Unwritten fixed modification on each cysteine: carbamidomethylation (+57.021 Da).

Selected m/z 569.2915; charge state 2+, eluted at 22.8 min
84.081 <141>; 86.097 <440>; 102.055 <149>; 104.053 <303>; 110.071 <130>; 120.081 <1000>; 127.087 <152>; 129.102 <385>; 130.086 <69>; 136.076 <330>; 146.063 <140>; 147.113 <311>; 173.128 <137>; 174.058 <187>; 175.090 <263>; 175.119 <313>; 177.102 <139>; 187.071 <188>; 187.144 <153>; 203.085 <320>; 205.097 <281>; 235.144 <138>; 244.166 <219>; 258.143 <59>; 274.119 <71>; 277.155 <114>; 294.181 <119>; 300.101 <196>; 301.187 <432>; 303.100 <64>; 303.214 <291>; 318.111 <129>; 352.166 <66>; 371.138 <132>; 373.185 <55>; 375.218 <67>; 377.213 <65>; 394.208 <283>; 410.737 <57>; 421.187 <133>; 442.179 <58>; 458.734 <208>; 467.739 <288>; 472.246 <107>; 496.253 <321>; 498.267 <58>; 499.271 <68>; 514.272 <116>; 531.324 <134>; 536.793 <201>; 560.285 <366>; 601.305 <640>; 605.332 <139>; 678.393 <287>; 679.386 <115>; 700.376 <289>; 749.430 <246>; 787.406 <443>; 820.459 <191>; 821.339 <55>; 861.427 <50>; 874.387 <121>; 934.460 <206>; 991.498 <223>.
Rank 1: EGMAAFVEKR
Confidence: 99%
Calculated monoisotopic mass: 1136.5648 Da | Share of listed intensity explained: 40% | Protein match: Probable enoyl-CoA hydratase, mitochondrial (PSYICH_LOCUS2354, A0A9P0G7N4) | Protein positions: 281-290 | Protein's organism: Psylliodes chrysocephalus | Order not fixed by the main ion series: E1-G2, V7-E8
Ions assigned:
84.081 <141> imm. K-17; 86.097 <440> ?; 102.055 <149> a(1); 104.053 <303> imm. M; 110.071 <130> ?; 120.081 <1000> imm. F; 127.087 <152> ?; 129.102 <385> ?; 130.086 <69> ?; 136.076 <330> ?; 146.063 <140> ?; 147.113 <311> ?; 173.128 <137> ?; 174.058 <187> ?; 175.090 <263> ?; 175.119 <313> y(1); 177.102 <139> ?; 187.071 <188> b(2); 187.144 <153> ?; 203.085 <320> ?; 205.097 <281> ?; 235.144 <138> ?; 244.166 <219> ?; 258.143 <59> ?; 274.119 <71> internal MAA; 277.155 <114> ?; 294.181 <119> ?; 300.101 <196> b(3)-18; 301.187 <432> ?; 303.100 <64> ?; 303.214 <291> y(2); 318.111 <129> b(3); 352.166 <66> ?; 371.138 <132> b(4)-18; 373.185 <55> ?; 375.218 <67> y(6)(2+); 377.213 <65> ?; 394.208 <283> ?; 410.737 <57> y(7)(2+); 421.187 <133> internal MAAF; 442.179 <58> b(5)-18; 458.734 <208> ?; 467.739 <288> y(8)-17(2+); 472.246 <107> ?; 496.253 <321> y(9)-17(2+); 498.267 <58> ?; 499.271 <68> ?; 514.272 <116> ?; 531.324 <134> y(4); 536.793 <201> ?; 560.285 <366> precursor-18(2+); 601.305 <640> ?; 605.332 <139> ?; 678.393 <287> y(5); 679.386 <115> ?; 700.376 <289> ?; 749.430 <246> y(6); 787.406 <443> ?; 820.459 <191> y(7); 821.339 <55> ?; 861.427 <50> ?; 874.387 <121> ?; 934.460 <206> ?; 991.498 <223> y(9)-17.
Further peaks fit a co-eluting peptide: FGFSVSHTTR/2 at m/z 569.79, with b(2) 205.097, b(3) 352.166, y(3) 377.213, y(4) 514.272, y(5) 601.305, y(6) 700.376, y(7) 787.406

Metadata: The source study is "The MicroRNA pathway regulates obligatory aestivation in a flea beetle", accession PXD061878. Origin (species): Psylliodes chrysocephalus. The sample: material: whole body, adult females (pool of 4). Peptides were produced with trypsin as the protease. Tandem mass spectra were obtained on Q Exactive by means of HCD fragmentation.